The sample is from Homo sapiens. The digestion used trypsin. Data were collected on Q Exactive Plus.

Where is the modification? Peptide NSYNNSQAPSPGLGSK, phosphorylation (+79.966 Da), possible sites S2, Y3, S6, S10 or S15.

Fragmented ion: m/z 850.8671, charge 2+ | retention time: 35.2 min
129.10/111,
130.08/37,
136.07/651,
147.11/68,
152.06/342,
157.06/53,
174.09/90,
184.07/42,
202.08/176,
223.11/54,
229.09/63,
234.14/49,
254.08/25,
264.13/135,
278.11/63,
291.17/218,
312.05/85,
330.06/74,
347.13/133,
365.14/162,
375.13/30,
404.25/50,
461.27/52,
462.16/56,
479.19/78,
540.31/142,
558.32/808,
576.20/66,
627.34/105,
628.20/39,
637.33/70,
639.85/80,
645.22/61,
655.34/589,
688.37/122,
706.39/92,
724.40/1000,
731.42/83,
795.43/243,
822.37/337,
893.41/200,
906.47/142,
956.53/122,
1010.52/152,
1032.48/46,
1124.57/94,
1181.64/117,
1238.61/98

The modification is assigned to S10: NSYNNSQAPS[Phospho]PGLGSK. On the basis of y8 at 822.37 and y9 at 893.41, the site that fits is S10, not S6. Supporting ion data: y3 at 291.17, y5 at 461.27 and y6 at 558.32. Fit: S10, not S15. The observation of b3 at 365.14, y8 at 822.37 and y9 at 893.41 is consistent with S10 and inconsistent with Y3.

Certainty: 99%
Fragment annotation: 147.11 = y1, 234.14 = y2, 291.17 = y3, 404.25 = y4, 461.27 = y5, 558.32 = y6, 822.37 = y8, 893.41 = y9, 202.08 = b2, 365.14 = b3, 479.19 = b4, 129.10 = y1-18, 130.08 = y1-17, 540.31 = y6-18, 627.34 = y7-98, 724.40 = y8-98, 795.43 = y9-98, 1010.52 = y11-98, 1124.57 = y12-98, 1238.61 = y13-98, 184.07 = b2-18, 347.13 = b3-18, 462.16 = b4-17, 576.20 = b5-17, 174.09 = a2, 229.09 = internal NN, 278.11 = internal YN